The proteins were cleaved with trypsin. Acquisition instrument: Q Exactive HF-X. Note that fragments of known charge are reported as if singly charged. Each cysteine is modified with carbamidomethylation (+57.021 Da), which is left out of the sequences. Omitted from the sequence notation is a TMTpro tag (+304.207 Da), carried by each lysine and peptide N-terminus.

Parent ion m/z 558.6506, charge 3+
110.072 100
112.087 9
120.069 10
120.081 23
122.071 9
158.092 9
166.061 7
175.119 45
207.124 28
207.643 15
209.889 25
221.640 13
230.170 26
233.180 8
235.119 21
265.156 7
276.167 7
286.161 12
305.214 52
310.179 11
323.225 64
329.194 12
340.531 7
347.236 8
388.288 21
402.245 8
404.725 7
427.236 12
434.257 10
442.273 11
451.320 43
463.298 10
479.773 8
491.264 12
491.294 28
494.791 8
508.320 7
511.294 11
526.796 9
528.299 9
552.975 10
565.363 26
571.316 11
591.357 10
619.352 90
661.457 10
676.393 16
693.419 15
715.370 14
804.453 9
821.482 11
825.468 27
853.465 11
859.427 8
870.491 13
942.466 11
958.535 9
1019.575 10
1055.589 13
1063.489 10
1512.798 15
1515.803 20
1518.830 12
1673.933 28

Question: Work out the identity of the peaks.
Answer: 451.320: y1 | 565.363: y2 | 693.419: y3 | 821.482: y4 | 958.535: y5 | 479.773: y5²⁺ | 1055.589: y6 | 528.299: y6²⁺ | 491.294: b1 | 619.352: b2 | 853.465: b4 | 427.236: b4²⁺ | 491.264: b5²⁺ | 676.393: y3-NH3 | 804.453: y4-NH3 | 463.298: a1 | 591.357: a2 | 825.468: a4 | 552.975: precursor-NH3³⁺ | 1673.933: precursor | 110.072: imm H | 305.214: tag ion

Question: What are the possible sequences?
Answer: WQPHQQNK (firm, 99%)